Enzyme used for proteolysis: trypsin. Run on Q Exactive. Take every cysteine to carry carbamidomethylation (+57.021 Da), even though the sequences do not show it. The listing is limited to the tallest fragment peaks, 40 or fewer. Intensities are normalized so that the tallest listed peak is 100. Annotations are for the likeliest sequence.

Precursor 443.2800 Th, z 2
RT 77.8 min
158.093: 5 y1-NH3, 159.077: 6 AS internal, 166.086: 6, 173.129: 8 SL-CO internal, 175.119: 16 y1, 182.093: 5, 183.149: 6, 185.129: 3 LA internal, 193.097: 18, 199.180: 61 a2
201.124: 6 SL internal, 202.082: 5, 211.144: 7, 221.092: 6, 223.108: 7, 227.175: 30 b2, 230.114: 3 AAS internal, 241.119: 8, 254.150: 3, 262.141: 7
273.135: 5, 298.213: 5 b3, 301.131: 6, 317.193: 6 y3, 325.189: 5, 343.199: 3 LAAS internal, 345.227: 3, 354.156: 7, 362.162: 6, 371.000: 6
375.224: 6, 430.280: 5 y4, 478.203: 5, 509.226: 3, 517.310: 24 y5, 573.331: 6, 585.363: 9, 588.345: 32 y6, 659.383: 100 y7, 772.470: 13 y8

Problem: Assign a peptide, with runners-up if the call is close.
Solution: LLAASLAAR (prob. 99%)

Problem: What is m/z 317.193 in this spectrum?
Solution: m/z 317.193: y3, the last 3 residues (AAR), charge 1+.